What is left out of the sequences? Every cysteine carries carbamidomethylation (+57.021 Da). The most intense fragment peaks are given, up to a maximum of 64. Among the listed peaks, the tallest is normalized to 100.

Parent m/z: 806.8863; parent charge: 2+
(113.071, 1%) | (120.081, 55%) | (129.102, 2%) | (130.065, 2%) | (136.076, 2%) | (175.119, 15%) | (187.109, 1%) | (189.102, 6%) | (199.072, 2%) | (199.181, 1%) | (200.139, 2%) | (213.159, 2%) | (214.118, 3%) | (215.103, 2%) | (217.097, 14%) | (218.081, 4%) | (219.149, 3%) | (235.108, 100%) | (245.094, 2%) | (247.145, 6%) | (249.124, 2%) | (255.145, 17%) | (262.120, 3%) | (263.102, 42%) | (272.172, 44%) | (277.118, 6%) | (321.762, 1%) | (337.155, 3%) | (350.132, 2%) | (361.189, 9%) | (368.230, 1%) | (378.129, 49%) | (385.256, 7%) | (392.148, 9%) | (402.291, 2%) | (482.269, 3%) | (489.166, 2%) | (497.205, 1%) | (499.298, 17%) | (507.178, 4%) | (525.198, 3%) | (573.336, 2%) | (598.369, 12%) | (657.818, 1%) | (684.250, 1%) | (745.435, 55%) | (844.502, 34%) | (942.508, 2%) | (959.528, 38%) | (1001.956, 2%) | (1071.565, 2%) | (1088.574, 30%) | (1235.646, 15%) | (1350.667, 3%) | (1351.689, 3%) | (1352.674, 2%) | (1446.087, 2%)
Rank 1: N(+0.98)FDFEDVFVNIPR (prob. 98%)
Intensity explained: 90%
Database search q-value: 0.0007
From protein: NADH dehydrogenase [ubiquinone] 1 alpha subcomplex subunit 9, mitochondrial (Ndufa9, Q9DC69)
Residues the ladder does not order: N1-F2
Identified fragments: immonium F at 120.081 | y1 at 175.119 | DV-28 internal at 187.109 | VN internal at 214.118 | DV internal at 215.103 | VF-28 internal at 219.149 | a2 at 235.108 | b2-18 at 245.094 | VF internal at 247.145 | FE-28 internal at 249.124 | y2-17 at 255.145 | b2 at 263.102 | y2 at 272.172 | FE internal at 277.118 | a3 at 350.132 | FVN internal at 361.189 | y3-17 at 368.230 | b3 at 378.129 | y3 at 385.256 | DFE internal at 392.148 | y4-17 at 482.269 | a4 at 497.205 | y4 at 499.298 | b4 at 525.198 | y5 at 598.369 | y6 at 745.435 | y7 at 844.502 | y8-17 at 942.508 | y8 at 959.528 | y9 at 1088.574 | y10 at 1235.646 | y11 at 1350.667

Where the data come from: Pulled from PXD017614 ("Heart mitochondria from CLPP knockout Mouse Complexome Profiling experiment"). Biological source: Mus musculus. Proteolytic enzyme: trypsin. Data acquired on Q Exactive. Fragment m/z values are singly charged equivalents where a charge could be assigned, and as recorded otherwise.